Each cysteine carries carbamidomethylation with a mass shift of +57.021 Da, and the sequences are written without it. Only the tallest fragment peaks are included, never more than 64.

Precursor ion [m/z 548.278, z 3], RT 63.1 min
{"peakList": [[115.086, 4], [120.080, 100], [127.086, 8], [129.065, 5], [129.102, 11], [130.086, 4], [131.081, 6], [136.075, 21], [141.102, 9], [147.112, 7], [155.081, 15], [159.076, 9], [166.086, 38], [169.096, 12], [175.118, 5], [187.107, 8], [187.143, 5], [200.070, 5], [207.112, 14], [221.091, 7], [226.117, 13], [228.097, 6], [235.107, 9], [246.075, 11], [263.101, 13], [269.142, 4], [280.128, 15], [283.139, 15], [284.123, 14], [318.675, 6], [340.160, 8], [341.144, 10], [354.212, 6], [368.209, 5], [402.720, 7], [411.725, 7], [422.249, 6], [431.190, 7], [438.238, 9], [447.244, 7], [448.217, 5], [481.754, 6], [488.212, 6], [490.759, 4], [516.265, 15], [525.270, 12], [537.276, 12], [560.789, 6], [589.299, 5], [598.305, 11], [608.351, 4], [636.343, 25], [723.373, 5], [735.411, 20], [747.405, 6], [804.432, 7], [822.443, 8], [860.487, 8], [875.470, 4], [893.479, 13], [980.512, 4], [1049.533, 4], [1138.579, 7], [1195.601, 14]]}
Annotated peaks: F immonium (120.080) | GP-CO internal (127.086) | AG internal (129.065) | SA-CO internal (131.081) | GP internal (155.081) | SA internal (159.076) | y1 (166.086) | b2-NH3 (169.096) | VS internal (187.107) | AGP internal (226.117) | y2-NH3 (263.101) | b5++ (269.142) | y2 (280.128) | PAN internal (283.139) | b6++ (318.675) | GPAN internal (340.160) | b7++ (368.209) | b8-H2O++ (402.720) | b8++ (411.725) | b4 (422.249) | y4-NH3 (431.190) | b9-H2O++ (438.238) | b9++ (447.244) | y4 (448.217) | b10-H2O++ (481.754) | y5-NH3 (488.212) | b10++ (490.759) | b11-H2O++ (525.270) | b5 (537.276) | b12-H2O++ (560.789) | b13-H2O++ (589.299) | b13++ (598.305) | a6 (608.351) | b6 (636.343) | b7 (735.411) | b8-H2O (804.432) | b8 (822.443) | b9-H2O (875.470) | b9 (893.479) | b10 (980.512) | b11-H2O (1049.533) | b12 (1138.579) | b13 (1195.601)
Possible peptides:
#1 KGHVDVVSASSAGPANF (99%)
Modified residues: none | Formula: C71H111N21O24 | Calculated mass: 1641.8111 Da | From protein: Calpastatin (cast, A0A671UB59) | Location: 321-337 | Protein's organism: Sparus aurata | Neutral mass: 1641.812 Da | Cleavage: one end was not made by the enzyme | Order not fixed by the main ion series: K1-V4, S11-A12, P14-A15

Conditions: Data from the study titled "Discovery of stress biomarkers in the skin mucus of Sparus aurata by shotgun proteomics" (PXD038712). The sample was prepared from Sparus aurata. Peptides were produced with trypsin as the protease. Which instrument? Q Exactive.